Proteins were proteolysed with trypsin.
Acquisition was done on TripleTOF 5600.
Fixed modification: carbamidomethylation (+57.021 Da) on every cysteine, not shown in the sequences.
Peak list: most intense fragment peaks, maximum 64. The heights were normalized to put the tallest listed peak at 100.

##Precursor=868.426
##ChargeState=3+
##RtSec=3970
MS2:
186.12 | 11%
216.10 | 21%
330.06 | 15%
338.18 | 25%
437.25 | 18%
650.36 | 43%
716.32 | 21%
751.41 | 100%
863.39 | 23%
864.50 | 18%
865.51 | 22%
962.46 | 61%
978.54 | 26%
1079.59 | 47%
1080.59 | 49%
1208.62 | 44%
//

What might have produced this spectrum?
M[Oxidation]LGHNFFVFTNAETNLTNVVYR [confident, 98%]

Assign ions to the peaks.
int(TN) at 216.10; y2 at 338.18; y3 at 437.25; y5 at 650.36; b6 at 716.32; y6 at 751.41; b7 at 863.39; y7 at 864.50; b8 at 962.46; y8 at 978.54; y9 at 1079.59; y9 isotope at 1080.59; y10 at 1208.62